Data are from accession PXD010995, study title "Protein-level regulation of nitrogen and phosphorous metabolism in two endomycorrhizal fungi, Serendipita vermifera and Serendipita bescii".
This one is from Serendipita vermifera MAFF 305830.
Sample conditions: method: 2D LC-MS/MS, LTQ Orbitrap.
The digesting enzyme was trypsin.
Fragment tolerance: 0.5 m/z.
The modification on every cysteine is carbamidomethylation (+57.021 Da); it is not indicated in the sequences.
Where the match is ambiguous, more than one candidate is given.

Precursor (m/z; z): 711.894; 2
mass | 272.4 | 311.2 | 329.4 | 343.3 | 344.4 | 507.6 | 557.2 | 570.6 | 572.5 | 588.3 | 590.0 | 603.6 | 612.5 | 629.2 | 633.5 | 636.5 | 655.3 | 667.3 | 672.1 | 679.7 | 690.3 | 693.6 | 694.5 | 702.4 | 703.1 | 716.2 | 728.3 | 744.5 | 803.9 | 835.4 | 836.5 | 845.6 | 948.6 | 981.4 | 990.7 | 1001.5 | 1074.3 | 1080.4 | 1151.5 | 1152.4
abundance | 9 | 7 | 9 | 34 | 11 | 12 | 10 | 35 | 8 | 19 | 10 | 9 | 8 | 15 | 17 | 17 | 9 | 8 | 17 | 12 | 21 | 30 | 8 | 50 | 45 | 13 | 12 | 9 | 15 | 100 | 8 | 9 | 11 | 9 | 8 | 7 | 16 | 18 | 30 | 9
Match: IIFTLYDDVAPR (prob. 90%)
Modifications: none
Explained intensity: 46%
Bond coverage: 7 of 11
Source protein: Peptidyl-prolyl cis-trans isomerase (M408DRAFT_87956, A0A0C2X776)
Neutral mass: 1421.773 Da
Order not shown by the fragments: I1-T4, P11-R12
Annotation: 343.3 [y3+], 557.2 [y5+], 588.3 [b5+], 655.3 [y11++ or y6-NH3+], 672.1 [y6+], 702.4 [precursor-H2O++], 835.4 [y7+], 836.5 [y7+ 13C], 948.6 [y8+], 981.4 [b8+], 1080.4 [b9+], 1151.5 [b10+], 1152.4 [b10+ 13C]